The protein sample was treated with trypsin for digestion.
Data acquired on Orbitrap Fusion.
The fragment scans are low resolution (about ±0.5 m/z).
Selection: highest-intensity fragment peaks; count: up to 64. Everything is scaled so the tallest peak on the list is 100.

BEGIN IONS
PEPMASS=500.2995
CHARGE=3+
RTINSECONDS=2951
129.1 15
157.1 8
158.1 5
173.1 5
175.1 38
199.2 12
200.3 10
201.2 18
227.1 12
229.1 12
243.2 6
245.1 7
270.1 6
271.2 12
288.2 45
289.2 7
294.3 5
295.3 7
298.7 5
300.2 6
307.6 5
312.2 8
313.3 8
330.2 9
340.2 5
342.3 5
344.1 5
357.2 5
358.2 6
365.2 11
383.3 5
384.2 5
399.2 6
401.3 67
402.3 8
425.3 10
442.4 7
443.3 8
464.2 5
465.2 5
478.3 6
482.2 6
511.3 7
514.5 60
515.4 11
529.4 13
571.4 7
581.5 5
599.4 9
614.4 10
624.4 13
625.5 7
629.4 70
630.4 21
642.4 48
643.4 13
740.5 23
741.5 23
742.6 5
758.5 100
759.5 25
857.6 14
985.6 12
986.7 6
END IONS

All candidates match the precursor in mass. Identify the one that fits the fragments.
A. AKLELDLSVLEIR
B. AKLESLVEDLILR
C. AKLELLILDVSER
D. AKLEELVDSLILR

Best fit: B
Per candidate, the matched b and y ions number 8 for A, 16 for B, 6 for C and 14 for D.

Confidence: 0.98
Identified fragments: 175.1 (y1), 201.2 (y3 2+), 271.2 (y2-NH3), 288.2 (y2), 295.3 (b3-H2O), 401.3 (y3), 402.3 (y3 M+1), 425.3 (b4-NH3), 442.4 (b4), 511.3 (b5-H2O), 514.5 (y4), 515.4 (y4 M+1), 529.4 (b5 or y9 2+), 629.4 (y5), 630.4 (y5 M+1), 642.4 (b6), 643.4 (b6 M+1), 740.5 (y6-H2O), 741.5 (b7), 742.6 (b7 M+1), 758.5 (y6), 759.5 (y6 M+1), 857.6 (y7), 985.6 (b9), 986.7 (b9 M+1)